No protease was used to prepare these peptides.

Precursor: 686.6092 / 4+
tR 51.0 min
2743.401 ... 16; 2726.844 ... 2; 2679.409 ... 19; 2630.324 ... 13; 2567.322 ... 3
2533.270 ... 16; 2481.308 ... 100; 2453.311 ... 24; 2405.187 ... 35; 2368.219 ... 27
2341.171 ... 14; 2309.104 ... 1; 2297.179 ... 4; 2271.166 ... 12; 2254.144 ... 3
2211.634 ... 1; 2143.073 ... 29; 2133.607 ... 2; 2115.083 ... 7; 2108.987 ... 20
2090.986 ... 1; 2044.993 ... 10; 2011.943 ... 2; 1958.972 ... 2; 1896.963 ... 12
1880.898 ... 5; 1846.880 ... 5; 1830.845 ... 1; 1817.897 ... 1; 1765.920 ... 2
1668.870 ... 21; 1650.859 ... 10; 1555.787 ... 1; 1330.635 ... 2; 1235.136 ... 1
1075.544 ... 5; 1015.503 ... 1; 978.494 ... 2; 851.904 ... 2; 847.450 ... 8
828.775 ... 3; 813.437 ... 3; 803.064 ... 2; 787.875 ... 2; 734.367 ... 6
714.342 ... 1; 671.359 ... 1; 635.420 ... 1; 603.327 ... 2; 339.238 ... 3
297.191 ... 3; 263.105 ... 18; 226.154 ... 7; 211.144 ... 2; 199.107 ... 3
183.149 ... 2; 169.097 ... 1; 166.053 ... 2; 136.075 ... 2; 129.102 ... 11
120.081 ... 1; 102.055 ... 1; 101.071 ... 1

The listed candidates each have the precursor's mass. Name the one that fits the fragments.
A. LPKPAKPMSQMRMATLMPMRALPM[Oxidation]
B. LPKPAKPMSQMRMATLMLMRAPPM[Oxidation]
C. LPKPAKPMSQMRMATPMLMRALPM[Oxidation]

C, i.e. LPKPAKPMSQMRMATPMLMRALPM[Oxidation]. Counting the matched b and y ions gives 18 for A, 14 for B and 22 for C.

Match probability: 0.99
Fragment matches: 166.053 (y1), 263.105 (y2), 603.327 (y5), 734.367 (y6), 847.450 (y7), 978.494 (y8), 1075.544 (y9), 1880.898 (y16), 2011.943 (y17), 2108.987 (y18), 2405.187 (y21), 2533.270 (y22), 2630.324 (y23), 211.144 (b2), 339.238 (b3), 635.420 (b6), 1668.870 (b15), 1765.920 (b16), 1896.963 (b17), 2297.179 (b20), 2368.219 (b21), 2481.308 (b22), 102.055 (y1-CH4SO), 199.107 (y2-CH4SO), 2044.993 (y18-CH4SO), 2090.986 (y18-H2O), 2341.171 (y21-CH4SO), 1650.859 (b15-H2O), 183.149 (a2), 2453.311 (a22), 2743.401 (precursor), 169.097 (int(PA)), 226.154 (int(PK)), 297.191 (int(KPA)), 101.071 (Imm-Q)